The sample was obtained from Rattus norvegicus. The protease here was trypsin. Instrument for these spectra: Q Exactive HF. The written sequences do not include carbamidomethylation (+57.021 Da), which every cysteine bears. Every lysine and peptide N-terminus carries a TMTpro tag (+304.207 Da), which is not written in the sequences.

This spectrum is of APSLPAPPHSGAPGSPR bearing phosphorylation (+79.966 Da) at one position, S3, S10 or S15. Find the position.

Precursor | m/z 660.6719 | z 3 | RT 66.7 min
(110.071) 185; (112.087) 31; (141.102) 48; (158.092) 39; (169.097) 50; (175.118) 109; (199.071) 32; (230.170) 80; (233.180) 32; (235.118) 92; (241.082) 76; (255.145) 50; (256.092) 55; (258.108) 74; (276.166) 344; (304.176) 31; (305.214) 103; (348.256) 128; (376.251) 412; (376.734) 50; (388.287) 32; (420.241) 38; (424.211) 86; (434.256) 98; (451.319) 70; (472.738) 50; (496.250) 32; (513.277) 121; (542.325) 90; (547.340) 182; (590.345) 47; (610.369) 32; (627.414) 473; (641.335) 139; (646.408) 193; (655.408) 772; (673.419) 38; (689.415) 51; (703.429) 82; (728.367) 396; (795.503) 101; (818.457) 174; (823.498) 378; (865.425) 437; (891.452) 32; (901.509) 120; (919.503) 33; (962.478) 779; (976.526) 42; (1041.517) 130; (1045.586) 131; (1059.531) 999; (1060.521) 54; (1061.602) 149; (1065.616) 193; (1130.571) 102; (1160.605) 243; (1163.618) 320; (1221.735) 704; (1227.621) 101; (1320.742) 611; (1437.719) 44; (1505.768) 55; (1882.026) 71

So it is S3: APS(ph)LPAPPHSGAPGSPR. The assignment to S3 agrees with y9 at 865.425, y10 at 962.478 and y11 at 1059.531, while the assignment to S10 does not. S3, not S15, is consistent with y9 at 865.425, y10 at 962.478 and y11 at 1059.531.

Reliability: 99%
Peak labels:
imm. H 110.07
imm. R-17 112.09
int(PA-28) 141.10
y1-17 158.09
int(PA) 169.10
y1 175.12
int(PH) 235.12
y2-17 255.15
intact tag 305.21
a1 348.26
b1 376.25
y9-18^2 424.21
y10-18^2 472.74
y5-17 496.25
y5 513.28
b3-98 542.33
y7 641.34
b4-98 655.41
y8 728.37
b6-98 823.50
y9 865.43
y10 962.48
y11-18 1041.52
y11 1059.53
y12 1130.57
y13 1227.62